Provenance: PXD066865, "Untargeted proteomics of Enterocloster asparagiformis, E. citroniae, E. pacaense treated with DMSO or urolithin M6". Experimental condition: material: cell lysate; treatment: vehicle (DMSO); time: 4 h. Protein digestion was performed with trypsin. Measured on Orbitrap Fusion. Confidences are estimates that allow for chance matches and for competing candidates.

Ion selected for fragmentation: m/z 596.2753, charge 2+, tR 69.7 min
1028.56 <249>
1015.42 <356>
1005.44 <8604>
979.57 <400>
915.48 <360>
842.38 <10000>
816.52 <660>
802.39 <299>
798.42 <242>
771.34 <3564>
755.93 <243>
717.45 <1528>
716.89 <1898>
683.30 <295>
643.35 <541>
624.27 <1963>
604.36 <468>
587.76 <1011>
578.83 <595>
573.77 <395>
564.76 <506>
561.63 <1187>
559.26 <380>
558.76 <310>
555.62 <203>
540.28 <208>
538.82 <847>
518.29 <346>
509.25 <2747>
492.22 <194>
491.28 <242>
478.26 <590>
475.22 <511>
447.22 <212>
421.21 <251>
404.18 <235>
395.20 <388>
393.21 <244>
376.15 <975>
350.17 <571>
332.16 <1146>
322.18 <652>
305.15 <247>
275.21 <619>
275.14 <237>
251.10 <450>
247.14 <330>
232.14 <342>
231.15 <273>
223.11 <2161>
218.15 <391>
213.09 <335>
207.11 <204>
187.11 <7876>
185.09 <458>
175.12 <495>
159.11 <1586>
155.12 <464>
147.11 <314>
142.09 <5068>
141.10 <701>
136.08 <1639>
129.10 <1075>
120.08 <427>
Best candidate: K[Carboxymethyl]YAFDNYGR
P(correct): 0.75
Measured neutral mass: 1190.536 Da
Assigned peaks: 175.12 y1, 232.14 y2, 395.20 y3, 509.25 y4, 624.27 y5, 771.34 y6, 842.38 y7, 1005.44 y8, 350.17 b2, 421.21 b3, 683.30 b5, 492.22 y4-NH3, 332.16 b2-H2O, 404.18 b3-NH3, 159.11 a1, 322.18 a2, 393.21 a3, 587.76 precursor-NH3++, 120.08 imm(F), 136.08 imm(Y)